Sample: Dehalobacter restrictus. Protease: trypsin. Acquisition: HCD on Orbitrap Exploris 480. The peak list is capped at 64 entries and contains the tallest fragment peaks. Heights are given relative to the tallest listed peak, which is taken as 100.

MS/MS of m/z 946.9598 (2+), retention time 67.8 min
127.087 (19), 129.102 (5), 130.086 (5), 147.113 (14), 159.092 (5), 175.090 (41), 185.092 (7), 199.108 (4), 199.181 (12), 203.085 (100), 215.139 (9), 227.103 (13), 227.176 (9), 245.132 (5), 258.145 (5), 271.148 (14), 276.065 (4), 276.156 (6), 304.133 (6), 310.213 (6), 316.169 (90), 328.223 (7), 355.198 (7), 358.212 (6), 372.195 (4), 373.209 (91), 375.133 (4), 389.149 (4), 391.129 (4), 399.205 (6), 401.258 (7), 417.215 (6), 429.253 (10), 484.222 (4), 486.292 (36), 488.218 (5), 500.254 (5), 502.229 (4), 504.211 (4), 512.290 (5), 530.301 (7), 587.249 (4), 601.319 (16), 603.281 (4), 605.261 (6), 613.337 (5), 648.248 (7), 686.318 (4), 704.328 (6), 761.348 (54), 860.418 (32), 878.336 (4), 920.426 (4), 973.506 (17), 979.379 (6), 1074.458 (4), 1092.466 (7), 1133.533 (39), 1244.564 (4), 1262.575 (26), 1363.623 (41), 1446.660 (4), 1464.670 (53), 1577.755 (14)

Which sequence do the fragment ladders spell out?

The 2+ precursor at m/z 946.9598 corresponds to a neutral mass of 1891.905 Da.

y ladder (C-terminus first), start = water + proton (19.018):
y1 147.113: +128.095 = K
y2 276.156: +129.043 = E
y3 373.209: +97.053 = P
y4 486.292: +113.083 = L/I
y5 601.319: +115.027 = D
y6 761.348: +160.029 = C(+57.02)
y7 860.418: +99.070 = V
y8 973.506: +113.088 = L/I
y9 1133.533: +160.027 = C(+57.02)
y10 1262.575: +129.042 = E
y11 1363.623: +101.048 = T
y12 1464.670: +101.047 = T
y13 1577.755: +113.085 = L/I
Subtracting the last y ion from MH+: 315.16 = residues left unassigned

b-ion ladder, read starting at the N-terminus, from a single proton (1.007):
b2 203.085: +202.078 = a mass that would fit A + M, or D + S, or T + T
b3 316.169: +113.084 = L/I
b4 429.253: +113.084 = L/I
b5 530.301: +101.048 = T
b ion 920.426: +390.125 = residues left unassigned

Partial sequence: [202.078 Da]LLTTEC(cam)LVC(cam)DLPEK. Leu and Ile weigh the same, so both are written L.

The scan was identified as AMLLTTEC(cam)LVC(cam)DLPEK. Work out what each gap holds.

Gap 202.078 -> AM (202.078)
The peptide's calculated mass is 1891.909 Da.

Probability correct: 99%
Fragment ions:
m/z 147.113: y1
m/z 276.156: y2
m/z 373.209: y3
m/z 486.292: y4
m/z 601.319: y5
m/z 761.348: y6
m/z 860.418: y7
m/z 973.506: y8
m/z 1133.533: y9
m/z 1262.575: y10
m/z 1363.623: y11
m/z 1464.670: y12
m/z 1577.755: y13
m/z 203.085: b2
m/z 316.169: b3
m/z 429.253: b4
m/z 530.301: b5
m/z 920.426: b8
m/z 129.102: y1-H2O
m/z 130.086: y1-NH3
m/z 258.145: y2-H2O
m/z 355.198: y3-H2O
m/z 1244.564: y10-H2O
m/z 1446.660: y12-H2O
m/z 512.290: b5-H2O
m/z 613.337: b6-H2O
m/z 175.090: a2
m/z 401.258: a4
m/z 199.108: internal PE-CO
m/z 199.181: internal LL-CO
m/z 215.139: internal LT
m/z 227.103: internal PE
m/z 227.176: internal LL
m/z 245.132: internal ML
m/z 276.065: internal C(cam)D
m/z 310.213: internal LLT-H2O
m/z 328.223: internal LLT
m/z 375.133: internal VC(cam)D
m/z 389.149: internal C(cam)DL
m/z 391.129: internal TEC(cam)
m/z 488.218: internal LVC(cam)D
m/z 504.211: internal TEC(cam)L